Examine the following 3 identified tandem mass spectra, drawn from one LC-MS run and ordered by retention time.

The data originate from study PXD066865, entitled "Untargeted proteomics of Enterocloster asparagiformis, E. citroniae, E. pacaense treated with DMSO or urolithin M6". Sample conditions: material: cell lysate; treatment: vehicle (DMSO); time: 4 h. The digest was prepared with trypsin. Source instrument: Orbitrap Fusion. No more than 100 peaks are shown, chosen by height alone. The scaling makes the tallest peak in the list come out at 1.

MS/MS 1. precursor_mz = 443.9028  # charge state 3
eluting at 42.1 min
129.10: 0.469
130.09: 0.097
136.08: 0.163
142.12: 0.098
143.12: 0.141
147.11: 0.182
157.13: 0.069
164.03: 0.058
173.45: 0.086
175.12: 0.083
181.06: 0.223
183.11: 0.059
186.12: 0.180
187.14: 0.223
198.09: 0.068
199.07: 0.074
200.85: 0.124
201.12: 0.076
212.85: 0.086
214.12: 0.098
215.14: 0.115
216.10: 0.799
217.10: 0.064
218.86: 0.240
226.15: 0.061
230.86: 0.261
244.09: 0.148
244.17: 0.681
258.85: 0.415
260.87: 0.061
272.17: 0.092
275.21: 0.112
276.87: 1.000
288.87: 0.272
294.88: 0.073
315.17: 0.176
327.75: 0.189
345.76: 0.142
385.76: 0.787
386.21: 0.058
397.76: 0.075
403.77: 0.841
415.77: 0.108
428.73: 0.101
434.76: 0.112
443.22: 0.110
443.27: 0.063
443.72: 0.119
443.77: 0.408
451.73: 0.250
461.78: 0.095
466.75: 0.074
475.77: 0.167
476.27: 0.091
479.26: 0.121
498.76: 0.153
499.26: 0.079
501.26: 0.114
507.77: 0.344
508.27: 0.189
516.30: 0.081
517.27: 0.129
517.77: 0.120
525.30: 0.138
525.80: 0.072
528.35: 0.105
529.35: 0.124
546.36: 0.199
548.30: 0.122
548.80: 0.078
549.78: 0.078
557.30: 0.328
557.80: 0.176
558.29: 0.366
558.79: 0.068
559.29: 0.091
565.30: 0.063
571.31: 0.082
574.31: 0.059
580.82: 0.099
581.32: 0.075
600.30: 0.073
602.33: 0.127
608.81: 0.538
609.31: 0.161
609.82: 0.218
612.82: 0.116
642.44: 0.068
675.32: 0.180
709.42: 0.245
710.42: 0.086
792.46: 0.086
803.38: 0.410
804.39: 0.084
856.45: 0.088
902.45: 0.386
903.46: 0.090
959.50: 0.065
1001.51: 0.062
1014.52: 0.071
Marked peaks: {"608.81": "y10^2+", "803.38": "y6", "902.45": "y7", "558.29": "y9^2+", "451.73": "y7^2+", "187.14": "a2", "609.82": "y10^2+ 13C2", "675.32": "y5", "609.31": "y10^2+ 13C", "215.14": "b2", "501.26": "y8^2+", "272.17": "y2", "903.46": "y7 13C", "804.39": "y6 13C", "175.12": "y1", "600.30": "y10-17^2+", "558.79": "y9^2+ 13C", "1001.51": "y8", "386.21": "y3"}
Ranked matches:
  ITNVVQC[+58.0055]KNPR: strong
Apparently also in the isolation window: SQVGTM(ox)YGTLKK, charge 3, m/z 443.57; its peaks: y1 147.11, b2 216.10, y2 275.21, b3 315.17, y5 546.36, y6 709.42, y7 856.45, y9 1014.52

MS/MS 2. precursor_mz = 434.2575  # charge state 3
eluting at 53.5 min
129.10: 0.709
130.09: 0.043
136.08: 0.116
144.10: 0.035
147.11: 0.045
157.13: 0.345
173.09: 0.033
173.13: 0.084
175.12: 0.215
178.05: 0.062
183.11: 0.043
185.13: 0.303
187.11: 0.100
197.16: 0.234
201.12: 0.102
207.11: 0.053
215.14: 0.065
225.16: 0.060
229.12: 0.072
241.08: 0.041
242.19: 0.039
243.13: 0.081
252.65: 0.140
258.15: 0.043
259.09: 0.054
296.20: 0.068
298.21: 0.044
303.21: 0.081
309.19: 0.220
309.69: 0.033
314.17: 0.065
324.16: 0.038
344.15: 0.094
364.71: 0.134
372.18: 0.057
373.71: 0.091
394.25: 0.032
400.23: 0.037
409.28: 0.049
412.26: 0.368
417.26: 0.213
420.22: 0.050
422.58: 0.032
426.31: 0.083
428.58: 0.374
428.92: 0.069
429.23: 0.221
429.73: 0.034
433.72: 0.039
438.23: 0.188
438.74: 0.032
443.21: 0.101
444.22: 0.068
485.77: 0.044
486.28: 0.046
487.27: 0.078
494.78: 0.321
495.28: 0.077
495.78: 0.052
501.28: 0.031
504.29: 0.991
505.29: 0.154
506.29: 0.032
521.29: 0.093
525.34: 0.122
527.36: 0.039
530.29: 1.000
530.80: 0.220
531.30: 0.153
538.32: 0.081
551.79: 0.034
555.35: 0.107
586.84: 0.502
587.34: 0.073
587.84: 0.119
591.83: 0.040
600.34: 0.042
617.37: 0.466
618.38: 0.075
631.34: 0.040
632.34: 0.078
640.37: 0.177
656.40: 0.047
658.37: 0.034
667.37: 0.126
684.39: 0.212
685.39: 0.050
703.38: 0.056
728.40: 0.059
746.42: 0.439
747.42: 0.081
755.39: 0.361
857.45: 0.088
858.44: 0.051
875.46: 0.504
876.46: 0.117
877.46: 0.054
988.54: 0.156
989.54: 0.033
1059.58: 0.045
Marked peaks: {"530.29": "y9^2+", "504.29": "y4", "875.46": "y7", "586.84": "y10^2+", "617.37": "y5", "746.42": "y6", "428.58": "parent-17^3+", "157.13": "internal-IA-28", "494.78": "y8^2+", "185.13": "internal-IA", "309.19": "y5^2+", "530.80": "y9^2+ 13C", "175.12": "y1", "417.26": "y3", "684.39": "b6", "438.23": "y7^2+", "988.54": "y8", "505.29": "y4 13C", "531.30": "y9^2+ 13C2", "252.65": "y4^2+", "364.71": "y6-18^2+", "667.37": "b6-17", "876.46": "y7 13C", "555.35": "b5", "201.12": "internal-LS", "443.21": "internal-ALEE", "521.29": "y9-18^2+", "373.71": "y6^2+", "857.45": "y7-18", "173.13": "internal-LS-28", "426.31": "b4", "747.42": "y6 13C", "243.13": "internal-LE", "303.21": "y2", "538.32": "b5-17", "487.27": "y4-17", "495.28": "y8^2+ 13C", "618.38": "y5 13C", "587.34": "y10^2+ 13C", "428.92": "parent-17^3+ 13C", "296.20": "b3-17", "215.14": "internal-LE-28", "314.17": "internal-ALE", "225.16": "b2-17", "728.40": "y6-18", "372.18": "internal-LEE", "877.46": "y7 13C2", "259.09": "internal-EE", "495.78": "y8^2+ 13C2", "685.39": "b6 13C", "409.28": "b4-17", "656.40": "a6", "486.28": "y4-18", "1059.58": "y9", "298.21": "internal-IAL", "485.77": "y8-18^2+", "183.11": "internal-LS-18", "600.34": "y5-17", "241.08": "internal-EE-18", "527.36": "a5", "242.19": "b2", "400.23": "y3-17", "989.54": "y8 13C", "309.69": "y5^2+ 13C", "438.74": "y7^2+ 13C"}
Ranked matches:
  KIALEELSNKR: very strong
Apparently also in the isolation window: IDDLPPAK, charge 2, m/z 434.74; its peaks: y1 147.11, b2 229.12, b3 344.15, y4 412.26, y5 525.34, y6 640.37, y7 755.39

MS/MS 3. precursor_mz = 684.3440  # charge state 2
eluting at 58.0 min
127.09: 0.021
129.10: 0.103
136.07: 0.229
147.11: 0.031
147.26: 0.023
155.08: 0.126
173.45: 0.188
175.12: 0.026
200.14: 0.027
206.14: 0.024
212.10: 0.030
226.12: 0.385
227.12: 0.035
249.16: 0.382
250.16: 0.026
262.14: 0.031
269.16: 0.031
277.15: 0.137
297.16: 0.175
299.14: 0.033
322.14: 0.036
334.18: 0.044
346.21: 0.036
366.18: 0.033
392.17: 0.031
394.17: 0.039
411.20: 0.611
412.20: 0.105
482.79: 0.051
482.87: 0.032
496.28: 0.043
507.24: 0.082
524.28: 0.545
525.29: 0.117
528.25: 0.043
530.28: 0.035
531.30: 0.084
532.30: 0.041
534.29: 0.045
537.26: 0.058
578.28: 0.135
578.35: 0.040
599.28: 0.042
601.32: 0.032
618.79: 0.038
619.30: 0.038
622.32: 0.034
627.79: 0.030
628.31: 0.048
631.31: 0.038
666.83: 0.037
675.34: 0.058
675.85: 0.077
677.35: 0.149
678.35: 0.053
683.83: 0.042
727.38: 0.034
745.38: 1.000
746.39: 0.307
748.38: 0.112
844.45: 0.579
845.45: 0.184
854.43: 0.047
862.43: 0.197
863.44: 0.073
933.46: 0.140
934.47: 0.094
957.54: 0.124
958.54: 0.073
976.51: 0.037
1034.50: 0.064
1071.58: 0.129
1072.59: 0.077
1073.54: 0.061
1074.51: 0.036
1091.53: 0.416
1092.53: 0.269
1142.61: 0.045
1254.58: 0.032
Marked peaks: {"1091.53": "y12", "249.16": "a2", "1092.53": "y12 13C", "136.07": "imm. Y", "862.43": "y9", "677.35": "y7", "933.46": "y10", "277.15": "b2", "578.28": "y6", "748.38": "y8", "129.10": "y1-18", "934.47": "y10 13C", "507.24": "y5", "675.85": "parent-18^2+ 13C", "863.44": "y9 13C", "1034.50": "y11", "675.34": "parent-18^2+", "537.26": "y12-18^2+", "678.35": "y7 13C", "334.18": "b3", "619.30": "y13-18^2+ 13C", "618.79": "y13-18^2+", "1074.51": "y12-17", "322.14": "internal-YGT", "147.11": "y1", "262.14": "y2", "250.16": "a2 13C"}
Ranked matches:
  LYGTANAVASSADK: very strong